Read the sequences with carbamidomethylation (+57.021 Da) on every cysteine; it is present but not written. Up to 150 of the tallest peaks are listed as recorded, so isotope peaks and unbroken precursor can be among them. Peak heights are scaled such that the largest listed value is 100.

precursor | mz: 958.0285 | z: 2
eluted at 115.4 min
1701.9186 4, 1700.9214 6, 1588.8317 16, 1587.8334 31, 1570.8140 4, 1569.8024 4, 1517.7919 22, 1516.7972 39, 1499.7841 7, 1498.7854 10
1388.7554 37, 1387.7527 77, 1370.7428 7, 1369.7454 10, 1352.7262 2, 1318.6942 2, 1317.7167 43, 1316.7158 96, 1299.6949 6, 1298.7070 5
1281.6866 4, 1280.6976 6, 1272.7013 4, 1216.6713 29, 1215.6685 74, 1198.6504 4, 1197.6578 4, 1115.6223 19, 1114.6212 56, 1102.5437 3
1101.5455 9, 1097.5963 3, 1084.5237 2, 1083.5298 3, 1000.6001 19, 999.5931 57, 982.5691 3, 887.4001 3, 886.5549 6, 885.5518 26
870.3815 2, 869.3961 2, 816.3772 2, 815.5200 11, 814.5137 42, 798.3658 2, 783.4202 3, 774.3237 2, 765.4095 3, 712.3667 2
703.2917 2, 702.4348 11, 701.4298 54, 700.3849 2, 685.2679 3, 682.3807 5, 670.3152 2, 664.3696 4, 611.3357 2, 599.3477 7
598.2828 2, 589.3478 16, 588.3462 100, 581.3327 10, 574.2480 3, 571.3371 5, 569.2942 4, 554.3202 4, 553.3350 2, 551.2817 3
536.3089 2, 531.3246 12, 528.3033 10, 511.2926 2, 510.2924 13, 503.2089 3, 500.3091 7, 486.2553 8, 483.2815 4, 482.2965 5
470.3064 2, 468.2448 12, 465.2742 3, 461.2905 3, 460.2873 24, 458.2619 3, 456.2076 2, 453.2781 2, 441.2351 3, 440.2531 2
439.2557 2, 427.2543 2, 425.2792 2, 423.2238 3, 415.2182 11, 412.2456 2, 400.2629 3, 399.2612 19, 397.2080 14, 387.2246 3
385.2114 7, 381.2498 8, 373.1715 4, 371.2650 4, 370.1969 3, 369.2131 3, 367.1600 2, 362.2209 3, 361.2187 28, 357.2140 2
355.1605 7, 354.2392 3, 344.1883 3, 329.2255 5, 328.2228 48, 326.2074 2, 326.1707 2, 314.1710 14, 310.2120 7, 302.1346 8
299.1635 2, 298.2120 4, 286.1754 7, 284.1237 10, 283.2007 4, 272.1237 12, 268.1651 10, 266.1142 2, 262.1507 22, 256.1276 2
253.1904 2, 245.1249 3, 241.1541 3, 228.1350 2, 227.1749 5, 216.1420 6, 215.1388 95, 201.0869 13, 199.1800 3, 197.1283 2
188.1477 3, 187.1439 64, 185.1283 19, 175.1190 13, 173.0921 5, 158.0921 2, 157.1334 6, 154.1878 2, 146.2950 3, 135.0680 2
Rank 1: TLLAEATTDNALIGAVVSR - confident, 99%
Mods: none
Bonds covered: 17 of 18
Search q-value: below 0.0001
Precursor neutral mass: 1914.042 Da
Residues the ladder does not order: T1-L2
Assigned peaks: 588.3462 y6; 1316.7158 y13; 215.1388 b2; 1387.7527 y14; 1215.6685 y12; 187.1439 a2; 999.5931 y10; 1114.6212 y11; 701.4298 y7; 328.2228 b3; 1317.7167 y13 M+1; 814.5137 y8; 1516.7972 y15; 1388.7554 y14 M+1; 1587.8334 y16; 1216.6713 y12 M+1; 361.2187 y3; 885.5518 y9; 460.2873 y4; 262.1507 y2; 1517.7919 y15 M+1; 1000.6001 y10 M+1; 1115.6223 y11 M+1; 399.2612 b4; 185.1283 internal LA; 589.3478 y6 M+1; 1588.8317 y16 M+1; 314.1710 internal LAE; 201.0869 internal AE; 175.1190 y1; 510.2924 b5-18; 531.3246 y5; 272.1237 internal AEA; 702.4348 y7 M+1; 815.5200 y8 M+1; 581.3327 b6-18; 268.1651 internal VVS-18; 528.3033 b5; 1369.7454 y14-18; 1498.7854 y15-18; 284.1237 internal EAT-18; 1101.5455 b11; 302.1346 internal EAT; 381.2498 b4-18; 1370.7428 y14-18 M+1; 310.2120 b3-18; 1499.7841 y15-18 M+1; 286.1754 internal VVS; 500.3091 a5; 1700.9214 y17; 157.1334 internal LA-28; 886.5549 y9 M+1; 1299.6949 y13-17; 216.1420 b2 M+1; 329.2255 b3 M+1; 227.1749 internal LL; 1298.7070 y13-18; 173.0921 internal AT; 682.3807 b7-18; 1198.6504 y12-17; 1197.6578 y12-18; 298.2120 internal LLA; 371.2650 a4; 373.1715 internal AEAT; 1701.9186 y17 M+1; 982.5691 y10-17; 783.4202 b8-18; 461.2905 y4 M+1; 362.2209 y3 M+1; 400.2629 b4 M+1; 188.1477 a2 M+1; 1102.5437 b11 M+1; 199.1800 internal LL-28; 1083.5298 b11-18; 1097.5963 y11-17; 245.1249 y2-17; 427.2543 internal LLAE; 1084.5237 b11-18 M+1; 228.1350 internal GAV; 511.2926 b5-18 M+1; 357.2140 internal AVVS; 197.1283 b2-18; 700.3849 b7; 158.0921 y1-17

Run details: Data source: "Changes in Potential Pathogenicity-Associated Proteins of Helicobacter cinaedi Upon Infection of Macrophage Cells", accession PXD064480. The sample was obtained from Helicobacter cinaedi CCUG 18818 = ATCC BAA-847. Digestion enzyme: trypsin. The instrument was Q Exactive HF.